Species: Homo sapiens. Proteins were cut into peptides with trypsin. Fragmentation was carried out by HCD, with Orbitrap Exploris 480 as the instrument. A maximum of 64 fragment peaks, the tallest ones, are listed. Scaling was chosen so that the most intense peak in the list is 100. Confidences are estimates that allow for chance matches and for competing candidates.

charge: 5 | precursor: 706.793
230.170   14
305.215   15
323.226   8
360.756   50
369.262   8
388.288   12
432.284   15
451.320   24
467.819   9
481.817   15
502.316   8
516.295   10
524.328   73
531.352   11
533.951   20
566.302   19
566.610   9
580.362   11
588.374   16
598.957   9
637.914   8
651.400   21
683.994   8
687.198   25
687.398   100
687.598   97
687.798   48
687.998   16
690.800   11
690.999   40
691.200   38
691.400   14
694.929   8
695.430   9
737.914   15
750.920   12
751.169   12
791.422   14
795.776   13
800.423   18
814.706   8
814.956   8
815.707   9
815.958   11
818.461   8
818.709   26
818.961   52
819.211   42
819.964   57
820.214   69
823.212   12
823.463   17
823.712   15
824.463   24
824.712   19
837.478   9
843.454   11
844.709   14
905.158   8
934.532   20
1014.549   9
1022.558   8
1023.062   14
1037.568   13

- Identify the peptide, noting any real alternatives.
  #1 (+304.21)-K(+304.21)GS(+79.97)VVNVNPTNTRPQSDTPEIRK(+304.21) - 99%

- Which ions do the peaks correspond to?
  451.320 [y1 +K(+304.21)] | 360.756 [y3++ +IR] | 524.328 [y6++ +TPE] | 737.914 [y10++] | 815.958 [y11++ +R] | 1022.558 [y15++] | 369.262 [b1++ +(+304.21)-K(+304.21)] | 432.284 [b3-H3PO4++] | 481.817 [b4-H3PO4++] | 531.352 [b5-H3PO4++] | 588.374 [b6-H3PO4++] | 637.914 [b7-H3PO4++] | 694.929 [b8-H3PO4++] | 687.198 [parent-H3PO4^5] | 305.215 [tag ion] | 695.430 [b8-H3PO4++ isotope] | 1023.062 [y15++ isotope]